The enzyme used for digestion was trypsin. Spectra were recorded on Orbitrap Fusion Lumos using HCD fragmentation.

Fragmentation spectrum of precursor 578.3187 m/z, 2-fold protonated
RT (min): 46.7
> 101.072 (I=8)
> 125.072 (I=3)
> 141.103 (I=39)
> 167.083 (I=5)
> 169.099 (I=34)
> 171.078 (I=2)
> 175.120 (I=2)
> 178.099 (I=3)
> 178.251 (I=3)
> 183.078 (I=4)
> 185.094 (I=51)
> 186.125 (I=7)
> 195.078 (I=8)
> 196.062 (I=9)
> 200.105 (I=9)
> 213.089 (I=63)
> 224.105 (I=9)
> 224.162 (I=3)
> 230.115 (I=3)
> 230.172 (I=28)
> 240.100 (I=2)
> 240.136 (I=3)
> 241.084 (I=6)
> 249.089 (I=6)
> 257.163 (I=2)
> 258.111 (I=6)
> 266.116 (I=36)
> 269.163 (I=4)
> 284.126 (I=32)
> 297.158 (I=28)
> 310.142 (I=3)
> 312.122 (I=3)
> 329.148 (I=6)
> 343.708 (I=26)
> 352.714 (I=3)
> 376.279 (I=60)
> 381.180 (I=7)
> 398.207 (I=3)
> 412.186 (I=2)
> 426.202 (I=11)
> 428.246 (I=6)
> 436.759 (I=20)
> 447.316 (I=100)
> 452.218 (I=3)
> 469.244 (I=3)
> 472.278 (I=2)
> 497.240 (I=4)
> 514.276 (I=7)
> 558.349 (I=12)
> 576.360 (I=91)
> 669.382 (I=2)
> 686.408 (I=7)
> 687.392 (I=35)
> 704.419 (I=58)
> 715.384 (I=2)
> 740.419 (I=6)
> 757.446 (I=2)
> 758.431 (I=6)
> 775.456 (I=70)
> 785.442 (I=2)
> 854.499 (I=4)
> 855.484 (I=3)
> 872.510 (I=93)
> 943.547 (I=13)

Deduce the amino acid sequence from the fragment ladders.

With a charge of 2+, the precursor at m/z 578.3187 amounts to 1154.623 Da as a neutral molecule.

y fragments, read from the C-terminus, starting with one water and one proton (19.018):
y1 376.279: +357.261 = K(+229.16)
y2 447.316: +71.037 = A
y3 576.360: +129.044 = E
y4 704.419: +128.059 = Q
y5 775.456: +71.037 = A
y6 872.510: +97.054 = P
y7 943.547: +71.037 = A
MH+ exceeds the last y ion by 212.08, corresponding to possibly D + P (order not shown)

For the b series, read from the N-terminus and start from a proton (1.007):
b2 213.089: +212.082 = possibly D + P (order not shown)
b3 284.126: +71.037 = A
b4 381.180: +97.054 = P
b5 452.218: +71.038 = A

Partial sequence: <212.082>APAQEAK[TMT6plex].

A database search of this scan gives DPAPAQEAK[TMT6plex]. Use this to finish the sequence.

Gap 212.082 -> DP (212.080)
Total: 1154.613 Da calculated, 1154.623 Da from the precursor.

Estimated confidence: 99%
Peak annotations: 101.07 [immonium Q]; 141.10 [int. PA-CO]; 169.10 [int. PA]; 185.09 [a(2)]; 195.08 [b(2)-H2O]; 200.11 [int. AQ]; 213.09 [b(2)]; 230.12 [int. QE-CO]; 230.17 [intact tag]; 240.10 [int. QE-H2O]; 240.14 [int. APA]; 258.11 [int. QE]; 266.12 [b(3)-H2O]; 284.13 [b(3)]; 297.16 [int. PAQ]; 329.15 [int. AQE]; 343.71 [y(4)-H2O(2+)]; 352.71 [y(4)(2+)]; 376.28 [y(1)]; 381.18 [b(4)]; 426.20 [int. PAQE]; 428.25 [y(6)-NH3(2+)]; 436.76 [y(6)(2+)]; 447.32 [y(2)]; 452.22 [b(5)]; 472.28 [y(7)(2+)]; 497.24 [int. PAQEA]; 558.35 [y(3)-H2O]; 576.36 [y(3)]; 686.41 [y(4)-H2O]; 687.39 [y(4)-NH3]; 704.42 [y(4)]; 757.45 [y(5)-H2O]; 758.43 [y(5)-NH3]; 775.46 [y(5)]; 854.50 [y(6)-H2O]; 855.48 [y(6)-NH3]; 872.51 [y(6)]; 943.55 [y(7)]